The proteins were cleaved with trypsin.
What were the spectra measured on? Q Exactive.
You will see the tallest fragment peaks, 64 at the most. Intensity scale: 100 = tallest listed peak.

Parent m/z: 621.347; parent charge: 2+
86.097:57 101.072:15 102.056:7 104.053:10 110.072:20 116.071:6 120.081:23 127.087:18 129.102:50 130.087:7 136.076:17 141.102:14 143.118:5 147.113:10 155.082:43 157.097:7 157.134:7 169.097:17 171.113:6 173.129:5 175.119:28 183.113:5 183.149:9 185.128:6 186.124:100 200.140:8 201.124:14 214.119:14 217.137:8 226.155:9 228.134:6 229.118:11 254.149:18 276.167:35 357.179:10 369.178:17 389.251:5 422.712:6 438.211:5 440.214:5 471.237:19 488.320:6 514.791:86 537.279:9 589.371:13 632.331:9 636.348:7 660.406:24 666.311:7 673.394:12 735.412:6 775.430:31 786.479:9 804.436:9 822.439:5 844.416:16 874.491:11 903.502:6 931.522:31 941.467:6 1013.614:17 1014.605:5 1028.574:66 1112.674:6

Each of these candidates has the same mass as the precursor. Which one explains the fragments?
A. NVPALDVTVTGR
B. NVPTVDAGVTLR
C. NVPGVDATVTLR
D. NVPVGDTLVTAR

Choose C, NVPGVDATVTLR. A count of matched b and y ions gives 5 for A, 7 for B, 10 for C and 7 for D.

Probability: 99%
Annotated peaks: [(86.10, "immonium L/I"), (127.09, "internal-PG-CO"), (129.10, "internal-GV-CO"), (155.08, "internal-PG"), (157.10, "internal-GV"), (173.13, "internal-TV-CO"), (175.12, "y1"), (183.11, "internal-TV-H2O"), (186.12, "a2"), (201.12, "internal-TV"), (214.12, "b2"), (254.15, "internal-VPG"), (369.18, "internal-PGVD"), (389.25, "y3"), (440.21, "internal-PGVDA"), (488.32, "y4"), (514.79, "y10++"), (589.37, "y5"), (660.41, "y6"), (775.43, "y7"), (931.52, "y9"), (1028.57, "y10")]